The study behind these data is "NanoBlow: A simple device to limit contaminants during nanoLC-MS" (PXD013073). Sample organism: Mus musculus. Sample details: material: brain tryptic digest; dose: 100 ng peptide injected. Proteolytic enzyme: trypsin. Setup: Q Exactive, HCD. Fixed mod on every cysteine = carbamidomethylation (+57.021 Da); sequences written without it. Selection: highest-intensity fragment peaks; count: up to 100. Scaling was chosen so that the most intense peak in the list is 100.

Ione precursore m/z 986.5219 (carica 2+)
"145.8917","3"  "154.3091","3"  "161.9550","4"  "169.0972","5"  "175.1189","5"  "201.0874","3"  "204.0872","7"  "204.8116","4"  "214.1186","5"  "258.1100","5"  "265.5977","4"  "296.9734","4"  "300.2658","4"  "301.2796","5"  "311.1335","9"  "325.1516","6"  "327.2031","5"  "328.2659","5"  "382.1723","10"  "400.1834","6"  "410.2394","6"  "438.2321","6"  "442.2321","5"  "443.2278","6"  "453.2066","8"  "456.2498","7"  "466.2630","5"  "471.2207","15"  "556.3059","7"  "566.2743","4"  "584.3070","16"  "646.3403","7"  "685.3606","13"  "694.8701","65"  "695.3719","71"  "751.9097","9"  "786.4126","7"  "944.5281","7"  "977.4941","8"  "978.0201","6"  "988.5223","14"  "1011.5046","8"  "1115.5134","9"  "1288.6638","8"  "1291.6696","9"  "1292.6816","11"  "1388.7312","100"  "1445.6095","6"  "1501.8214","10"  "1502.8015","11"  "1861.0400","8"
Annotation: y1 175.1189, y6 685.3606, y7 786.4126, y12 1291.6696, y12 2+ 646.3403, y13 1388.7312, y13 2+ 694.8701, y14 1501.8214, b2 258.1100, b4 400.1834, b5 471.2207, b6 584.3070, b3-H2O 311.1335, b4-H2O 382.1723, b5-H2O 453.2066, b10-H2O 944.5281, a5 443.2278, a6 556.3059, precursor-H2O 2+ 977.4941, precursor-NH3 2+ 978.0201, internal-PA 169.0972, internal-AAA 214.1186, internal-AAAL 327.2031, y13 2+ isotope 695.3719, y12 isotope 1292.6816
Proposed sequence: EQAAALPPALSHTPEVQGR
Confidence: 0.90
Modifications: none | Molecular formula: C85H138N26O28 | Matched intensity: 73% | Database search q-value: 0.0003 | Protein: Spectrin beta chain (Sptbn2, Q68FG2) | Species: Mus musculus | Order taken from the database: E1-Q2, P8-H12, P14-G18